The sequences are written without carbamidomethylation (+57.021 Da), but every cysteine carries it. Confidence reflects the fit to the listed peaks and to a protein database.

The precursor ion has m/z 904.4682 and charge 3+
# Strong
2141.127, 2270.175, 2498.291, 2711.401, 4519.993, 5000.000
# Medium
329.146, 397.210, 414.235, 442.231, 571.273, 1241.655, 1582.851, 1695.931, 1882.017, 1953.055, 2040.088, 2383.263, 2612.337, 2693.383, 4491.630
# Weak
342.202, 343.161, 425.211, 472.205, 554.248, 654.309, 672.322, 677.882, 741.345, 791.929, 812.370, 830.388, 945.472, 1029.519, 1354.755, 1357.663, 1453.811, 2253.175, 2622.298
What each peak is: y7 (945.472), y10 (1241.655), y12 (1453.811), y13 (1582.851), y13^2+ (791.929), y14 (1695.931), y15 (1882.017), y16 (1953.055), y17 (2040.088), y18 (2141.127), y19 (2270.175), y20 (2383.263), y21 (2498.291), y22 (2612.337), b3 (329.146), b4 (442.231), b5 (571.273), b6 (672.322), b8 (830.388), b12 (1357.663), b5-NH3 (554.248), b6-H2O (654.309), b7-H2O (741.345), a4 (414.235), precursor (2711.401), int. LEV (342.202), int. NDI (343.161), int. NDIE (472.205)
Suggested sequence: VNDIETSAWLEVIPAKPLYDFYK
Conf.: 0.99
Modifications: none; Molecular formula: C129H191N27O37; Calculated monoisotopic mass: 2710.3894 Da; Error: -2.5 ppm; Cleavages seen: 14 of 22; Measured neutral mass: 2710.383 Da; Order taken from the database: P14-K16, P17-K23

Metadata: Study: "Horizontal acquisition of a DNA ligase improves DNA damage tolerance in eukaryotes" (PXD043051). Sample origin: Adineta vaga. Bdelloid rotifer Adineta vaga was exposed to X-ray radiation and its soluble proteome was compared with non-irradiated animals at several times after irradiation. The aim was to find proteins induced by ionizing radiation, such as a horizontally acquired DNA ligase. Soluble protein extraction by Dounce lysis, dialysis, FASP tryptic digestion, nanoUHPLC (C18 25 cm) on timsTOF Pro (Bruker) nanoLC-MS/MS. The sample: material: whole animal soluble protein extract. Peptides were generated by digestion with trypsin. Tandem mass spectra were obtained on timsTOF Pro.